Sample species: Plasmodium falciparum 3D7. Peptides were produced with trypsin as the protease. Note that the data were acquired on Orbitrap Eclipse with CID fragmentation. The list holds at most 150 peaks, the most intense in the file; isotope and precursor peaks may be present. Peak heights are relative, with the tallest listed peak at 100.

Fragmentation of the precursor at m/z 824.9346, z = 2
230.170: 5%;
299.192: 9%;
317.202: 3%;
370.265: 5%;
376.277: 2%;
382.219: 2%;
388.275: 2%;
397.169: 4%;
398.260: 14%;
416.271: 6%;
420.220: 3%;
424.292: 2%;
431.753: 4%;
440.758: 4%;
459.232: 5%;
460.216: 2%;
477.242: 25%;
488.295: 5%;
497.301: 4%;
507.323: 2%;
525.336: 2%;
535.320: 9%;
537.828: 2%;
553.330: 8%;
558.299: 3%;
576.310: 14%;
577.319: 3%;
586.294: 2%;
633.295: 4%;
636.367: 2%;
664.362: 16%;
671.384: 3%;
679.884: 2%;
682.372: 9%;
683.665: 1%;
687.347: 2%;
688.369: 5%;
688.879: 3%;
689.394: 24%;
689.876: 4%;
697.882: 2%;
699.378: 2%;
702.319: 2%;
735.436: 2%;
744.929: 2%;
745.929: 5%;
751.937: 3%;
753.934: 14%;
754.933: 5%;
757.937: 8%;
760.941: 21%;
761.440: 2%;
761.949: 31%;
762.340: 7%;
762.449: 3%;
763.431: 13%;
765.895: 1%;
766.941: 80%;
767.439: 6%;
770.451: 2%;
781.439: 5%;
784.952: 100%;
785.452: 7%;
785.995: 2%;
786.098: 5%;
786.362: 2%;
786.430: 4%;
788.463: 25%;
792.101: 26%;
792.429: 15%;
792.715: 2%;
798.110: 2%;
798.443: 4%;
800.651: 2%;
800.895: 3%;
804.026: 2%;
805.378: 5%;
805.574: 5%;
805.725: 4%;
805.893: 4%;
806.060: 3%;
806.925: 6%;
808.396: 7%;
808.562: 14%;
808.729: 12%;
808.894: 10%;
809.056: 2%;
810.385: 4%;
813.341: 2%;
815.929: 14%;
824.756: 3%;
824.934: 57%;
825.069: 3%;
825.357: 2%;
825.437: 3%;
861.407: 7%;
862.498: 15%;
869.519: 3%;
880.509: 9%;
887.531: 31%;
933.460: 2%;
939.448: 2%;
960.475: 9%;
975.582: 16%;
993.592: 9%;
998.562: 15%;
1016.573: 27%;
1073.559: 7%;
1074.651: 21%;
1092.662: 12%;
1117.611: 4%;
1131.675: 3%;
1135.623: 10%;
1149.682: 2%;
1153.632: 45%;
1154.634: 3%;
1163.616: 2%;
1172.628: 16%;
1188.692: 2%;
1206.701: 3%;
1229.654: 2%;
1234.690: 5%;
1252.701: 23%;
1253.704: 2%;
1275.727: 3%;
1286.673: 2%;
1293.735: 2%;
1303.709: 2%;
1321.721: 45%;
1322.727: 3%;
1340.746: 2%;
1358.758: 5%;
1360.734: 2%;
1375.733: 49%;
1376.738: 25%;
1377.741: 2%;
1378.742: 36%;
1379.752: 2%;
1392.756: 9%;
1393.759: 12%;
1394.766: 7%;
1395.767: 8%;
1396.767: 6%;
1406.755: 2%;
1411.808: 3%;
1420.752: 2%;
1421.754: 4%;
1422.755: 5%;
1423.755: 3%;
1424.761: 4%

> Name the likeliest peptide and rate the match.
[+229.1629]-S[+79.9663]VHEVVLVGGSTR
Estimated confidence: 99%
Also possible: none

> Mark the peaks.
230.170 cleaved tag | 397.169 b(1) | 398.260 b(2)-98 | 420.220 y(4) | 431.753 b(6)-98^2 | 459.232 y(5)-18 | 460.216 y(5)-17 | 477.242 y(5) | 488.295 b(7)-98^2 | 535.320 b(3)-98 | 537.828 b(8)-98^2 | 558.299 y(6)-18 | 576.310 y(6) | 577.319 y(6)+i | 633.295 b(3) | 664.362 b(4)-98 | 671.384 y(7)-18 | 689.394 y(7) | 762.340 b(4) | 763.431 b(5)-98 | 770.451 y(8)-18 | 788.463 y(8) | 815.929 parent-18^2 | 824.934 parent^2 | 825.437 parent^2+i | 861.407 b(5) | 862.498 b(6)-98 | 869.519 y(9)-18 | 887.531 y(9) | 960.475 b(6) | 975.582 b(7)-98 | 998.562 y(10)-18 | 1016.573 y(10) | 1073.559 b(7) | 1074.651 b(8)-98 | 1131.675 b(9)-98 | 1135.623 y(11)-18 | 1153.632 y(11) | 1154.634 y(11)+i | 1172.628 b(8) | 1188.692 b(10)-98 | 1229.654 b(9) | 1234.690 y(12)-18 | 1252.701 y(12) | 1253.704 y(12)+i | 1275.727 b(11)-98 | 1286.673 b(10)

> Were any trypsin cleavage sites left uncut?
Zero.

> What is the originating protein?
Heat shock 70 kDa protein (P11144), residues 343 to 355.

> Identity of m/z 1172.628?
Identity of m/z 1172.628: b(8) - the first 8 residues (SVHEVVLV), charge 1+.

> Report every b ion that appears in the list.
b1, b3, b4, b5, b6, b7, b8, b9 and b10.